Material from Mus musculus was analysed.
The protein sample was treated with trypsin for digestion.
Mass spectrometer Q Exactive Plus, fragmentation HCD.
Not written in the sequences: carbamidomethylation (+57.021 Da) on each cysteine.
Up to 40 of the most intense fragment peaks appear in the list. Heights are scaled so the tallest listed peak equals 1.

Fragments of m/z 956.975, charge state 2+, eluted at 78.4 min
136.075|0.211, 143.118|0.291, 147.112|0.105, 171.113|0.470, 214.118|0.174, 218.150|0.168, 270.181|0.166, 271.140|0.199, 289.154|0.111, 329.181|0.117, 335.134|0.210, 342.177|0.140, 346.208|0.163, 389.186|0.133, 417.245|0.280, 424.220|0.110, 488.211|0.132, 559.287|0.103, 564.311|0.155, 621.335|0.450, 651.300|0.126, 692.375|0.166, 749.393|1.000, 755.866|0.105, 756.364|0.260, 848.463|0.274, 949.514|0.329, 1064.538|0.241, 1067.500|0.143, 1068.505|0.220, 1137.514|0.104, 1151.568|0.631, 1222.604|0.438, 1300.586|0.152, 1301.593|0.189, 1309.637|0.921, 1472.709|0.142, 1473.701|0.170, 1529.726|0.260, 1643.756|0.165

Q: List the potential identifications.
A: AVVNGYSASDTVGAGFAQAK, almost certain, 99%

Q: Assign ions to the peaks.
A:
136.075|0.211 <imm(Y)>, 143.118|0.291 <a2>, 147.112|0.105 <y1>, 171.113|0.470 <b2>, 214.118|0.174 <VN internal>, 218.150|0.168 <y2>, 270.181|0.166 <b3>, 271.140|0.199 <VNG internal>, 289.154|0.111 <n/a>, 329.181|0.117 <y3-NH3>, 335.134|0.210 <NGY internal>, 342.177|0.140 <n/a>, 346.208|0.163 <y3>, 389.186|0.133 <n/a>, 417.245|0.280 <y4>, 424.220|0.110 <b5-NH3>, 488.211|0.132 <n/a>, 559.287|0.103 <n/a>, 564.311|0.155 <y5>, 621.335|0.450 <y6>, 651.300|0.126 <n/a>, 692.375|0.166 <y7>, 749.393|1.000 <y8>, 755.866|0.105 <n/a>, 756.364|0.260 <y16-H2O^2>, 848.463|0.274 <y9>, 949.514|0.329 <y10>, 1064.538|0.241 <y11>, 1067.500|0.143 <n/a>, 1068.505|0.220 <n/a>, 1137.514|0.104 <n/a>, 1151.568|0.631 <y12>, 1222.604|0.438 <y13>, 1300.586|0.152 <n/a>, 1301.593|0.189 <n/a>, 1309.637|0.921 <y14>, 1472.709|0.142 <y15>, 1473.701|0.170 <y15 iso1>, 1529.726|0.260 <y16>, 1643.756|0.165 <y17>

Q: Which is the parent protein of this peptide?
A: Heat shock 70 kDa protein 12A (Hspa12a, Q8K0U4), residues 261 to 280.

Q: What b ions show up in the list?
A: b2 and b3.

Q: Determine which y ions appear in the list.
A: y1, y2, y3, y4, y5, y6, y7, y8, y9, y10, y11, y12, y13, y14, y15, y16 and y17.

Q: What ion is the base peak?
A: The ion observed at m/z 749.393 is y8. It represents the last 8 residues (GAGFAQAK), charge 1+.